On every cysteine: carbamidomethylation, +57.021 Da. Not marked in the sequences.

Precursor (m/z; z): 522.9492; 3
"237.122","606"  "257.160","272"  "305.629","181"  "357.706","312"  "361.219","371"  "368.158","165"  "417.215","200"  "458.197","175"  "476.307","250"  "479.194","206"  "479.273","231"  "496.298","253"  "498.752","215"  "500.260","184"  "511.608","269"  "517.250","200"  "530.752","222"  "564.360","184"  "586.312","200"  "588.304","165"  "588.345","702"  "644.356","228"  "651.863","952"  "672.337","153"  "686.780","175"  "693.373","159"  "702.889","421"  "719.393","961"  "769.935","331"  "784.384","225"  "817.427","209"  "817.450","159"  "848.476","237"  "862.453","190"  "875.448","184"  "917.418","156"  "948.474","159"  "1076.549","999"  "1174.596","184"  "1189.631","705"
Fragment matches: 361.219 is y3 +SVR, 588.345 is y5 +NI, 719.393 is y6 +M, 1076.549 is y9 +DNK, 1189.631 is y10 +L, 651.863 is y11++ +L, 257.160 is y2-NH3, 586.312 is y10-H2O++, 588.304 is b5-H2O, 237.122 is a2
Best match: YTLLDNKMNISVR (0.99)
Modifications: none; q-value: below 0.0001; Measured neutral mass: 1565.826 Da

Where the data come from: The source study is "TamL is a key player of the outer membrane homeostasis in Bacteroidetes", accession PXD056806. The sample was obtained from Flavobacterium johnsoniae. Recorded for this sample: medium: CYE medium. The digest was prepared with trypsin. MS instrument: timsTOF Pro.